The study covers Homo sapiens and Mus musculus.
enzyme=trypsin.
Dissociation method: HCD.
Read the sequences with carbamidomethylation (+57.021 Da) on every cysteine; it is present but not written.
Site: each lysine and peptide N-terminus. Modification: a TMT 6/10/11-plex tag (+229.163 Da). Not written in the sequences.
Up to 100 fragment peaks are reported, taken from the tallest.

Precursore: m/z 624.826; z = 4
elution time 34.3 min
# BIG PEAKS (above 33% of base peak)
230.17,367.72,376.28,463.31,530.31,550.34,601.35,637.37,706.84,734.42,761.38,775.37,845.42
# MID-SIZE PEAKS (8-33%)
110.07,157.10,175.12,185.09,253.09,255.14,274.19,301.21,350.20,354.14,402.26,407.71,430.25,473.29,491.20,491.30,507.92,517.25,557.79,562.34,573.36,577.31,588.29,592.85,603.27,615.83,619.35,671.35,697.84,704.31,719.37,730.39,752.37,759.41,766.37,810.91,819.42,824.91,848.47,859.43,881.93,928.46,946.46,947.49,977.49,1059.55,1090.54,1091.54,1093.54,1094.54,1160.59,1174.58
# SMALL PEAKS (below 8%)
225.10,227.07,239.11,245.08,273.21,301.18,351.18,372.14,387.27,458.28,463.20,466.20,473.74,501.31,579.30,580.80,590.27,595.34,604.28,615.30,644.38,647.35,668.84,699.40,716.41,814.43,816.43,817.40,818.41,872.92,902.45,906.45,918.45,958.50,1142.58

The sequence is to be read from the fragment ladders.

Given a precursor m/z of 624.826 and a charge of 4+, the neutral mass equals 2495.275 Da.

The y ladder begins at 19.018 (water plus a proton) and is read from the C-terminus:
y1 376.28: +357.26 = K(+229.16)
y2 463.31: +87.03 = S
y3 550.34: +87.03 = S
y4 637.37: +87.03 = S
y5 734.42: +97.05 = P
y6 848.47: +114.05 = N
From the last y ion to the whole peptide (MH+): 1647.81 = a stretch that the mass alone does not identify

b series, read from the N-terminus, beginning at a proton (1.007):
b1 301.21: +300.20 = A with the terminal +229.16
b2 402.26: +101.05 = T
b3 473.29: +71.03 = A
b4 530.31: +57.02 = G
b5 601.35: +71.04 = A
b6 730.39: +129.04 = E
b7 845.42: +115.03 = D
b8 946.46: +101.04 = T
b9 1059.55: +113.09 = L/I
b10 1160.59: +101.04 = T

b 1160.59 plus y 848.47 differs from the neutral mass plus two protons by 488.23 = a stretch that the mass alone does not identify

These steps get as far as ATAGAEDTLT[488.23 Da]NPSSSK, leaving the gaps open. Each L may be isoleucine.

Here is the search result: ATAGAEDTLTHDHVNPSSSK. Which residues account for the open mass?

HDHV accounts for the 488.23 gap (calc. 488.213).
Calculated mass 2495.266 Da; observed 2495.275 Da.

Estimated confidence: 90%
Assigned peaks:
ion	m/z
immonium H	110.07
int(PS-CO)	157.10
int(PS)	185.09
int(HD-CO)	225.10
int(ED-H2O)	227.07
intact tag	230.17
int(TH)	239.11
int(ED)	245.08
int(HD)	253.09
a1+	273.21
b1+	301.21
int(HVN)	351.18
int(THD)	354.14
y5++	367.72
y1+	376.28
b2+	402.26
y2+	463.31
int(DHVN)	466.20
b3+	473.29
int(THDH)	491.20
b13+++	517.25
b4+	530.31
y3+	550.34
a5+	573.36
b15+++	588.29
b5+	601.35
y4+	637.37
y10++	668.84
b12-H2O++	697.84
b12++	706.84
y5-H2O+	716.41
y11++	719.37
b6+	730.39
y5+	734.42
b13-H2O++	766.37
b13++	775.37
b14++	824.91
b7+	845.42
y6+	848.47
b15-H2O++	872.92
b15++	881.93
b8-H2O+	928.46
b8+	946.46
b9+	1059.55
b10-H2O+	1142.58
b10+	1160.59